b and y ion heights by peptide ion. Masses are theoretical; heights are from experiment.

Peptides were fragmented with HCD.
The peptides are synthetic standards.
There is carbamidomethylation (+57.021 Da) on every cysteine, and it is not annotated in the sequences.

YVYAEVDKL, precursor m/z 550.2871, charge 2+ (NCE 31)
132.102 13 y1+
260.197 12 y2+
263.139 45 b2+
375.224 13 y3+
419.221 8 y7++
426.202 6 b3+
474.292 11 y4+
497.239 2 b4+
603.335 15 y5+
674.372 26 y6+
725.350 2 b6+
837.435 100 y7+
936.504 10 y8+

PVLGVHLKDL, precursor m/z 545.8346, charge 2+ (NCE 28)
132.102 4 y1+
197.128 93 b2+
247.129 15 y2+
302.184 2 b6++
310.213 22 b3+
358.726 1 b7++
367.234 10 b4+
375.224 20 y3+
391.232 1 y7++
422.774 33 b8++
447.774 21 y8++
466.302 9 b5+
480.287 50 b9++
488.308 11 y4+
497.308 11 y9++
603.361 14 b6+
625.367 22 y5+
716.445 16 b7+
724.435 6 y6+
781.457 40 y7+
844.540 8 b8+
894.541 100 y8+
959.567 2 b9+
993.609 15 y9+

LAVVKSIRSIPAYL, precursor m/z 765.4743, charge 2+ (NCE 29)
132.102 7 y1+
185.128 60 b2+
284.197 95 b3+
295.165 54 y2+
366.202 3 y3+
383.265 19 b4+
434.292 1 b8++
463.255 100 y4+
477.808 5 b9++
511.360 4 b5+
534.350 18 b10++
574.345 13 y10++
576.339 4 y5+
582.877 10 b11++
598.392 8 b6+
618.395 50 b12++
623.880 16 y11++
673.414 18 y12++
699.927 35 b13++
708.932 23 y13++
711.476 2 b7+
819.472 11 y7+
867.577 4 b8+
932.556 13 y8+
954.609 13 b9+
1019.588 76 y9+
1067.693 86 b10+
1147.683 64 y10+
1235.783 21 b12+
1246.752 34 y11+
1345.820 7 y12+
1398.847 5 b13+
1416.857 2 y13+

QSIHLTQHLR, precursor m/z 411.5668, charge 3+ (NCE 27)
175.119 46 y1+
213.135 36 y3++
216.098 4 b2+
277.164 10 y4++
288.203 66 y2+
327.688 46 y5++
384.230 66 y6++
425.262 100 y3+
452.759 93 y7++
466.241 31 b4+
509.301 27 y8++
552.817 35 y9++
553.320 89 y4+
654.368 90 y5+
767.452 45 y6+
904.511 3 y7+

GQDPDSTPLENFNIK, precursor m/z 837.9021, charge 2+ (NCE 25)
147.113 6 y1+
186.087 15 b2+
260.197 2 y2+
301.114 16 b3+
374.240 4 y3+
398.167 1 b4+
513.194 3 b5+
521.308 3 y4+
600.226 7 b6+
635.351 12 y5+
687.849 85 y12++
701.274 32 b7+
745.362 19 y13++
764.394 6 y6+
877.478 2 y7+
974.531 100 y8+
1075.578 15 y9+
1162.610 13 y10+
1277.637 7 y11+
1374.690 33 y12+
1489.717 12 y13+
1528.691 2 b14+

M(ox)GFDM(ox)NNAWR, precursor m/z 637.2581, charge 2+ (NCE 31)
175.119 69 y1+
205.064 70 b2+
352.133 65 b3+
361.198 77 y2+
404.182 8 y6++
432.235 56 y3+
461.695 8 y7++
467.159 22 b4+
535.230 14 y8++
546.278 43 y4+
563.740 7 y9++
614.195 4 b5+
660.321 66 y5+
728.238 2 b6+
807.357 49 y6+
913.318 3 b8+
922.384 100 y7+
1069.452 23 y8+
1126.474 28 y9+

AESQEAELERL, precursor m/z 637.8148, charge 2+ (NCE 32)
201.087 62 b2+
288.119 8 b3+
288.203 21 y2+
416.178 8 b4+
417.246 21 y3+
494.259 2 y8++
530.330 40 y4+
537.775 3 y9++
545.220 8 b5+
572.267 1 b10++
616.257 2 b6+
659.372 48 y5+
730.409 100 y6+
745.300 1 b7+
859.452 100 y7+
987.511 21 y8+
1074.543 78 y9+
1203.585 1 y10+

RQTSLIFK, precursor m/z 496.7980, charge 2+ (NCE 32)
147.113 39 y1+
237.127 1 b4++
285.167 1 b2+
293.669 1 b5++
294.181 54 y2+
407.265 4 y3+
473.247 8 b4+
586.331 65 b5+
699.415 100 b6+
846.483 29 b7+

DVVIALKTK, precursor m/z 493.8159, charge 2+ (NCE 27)
147.113 4 y1+
215.103 100 b2+
248.160 7 y2+
314.171 56 b3+
337.234 4 y6++
376.255 8 y3+
386.768 56 y7++
427.255 9 b4+
436.302 6 y8++
489.340 18 y4+
498.292 7 b5+
560.377 67 y5+
611.376 2 b6+
673.461 75 y6+
772.529 56 y7+
840.519 2 b8+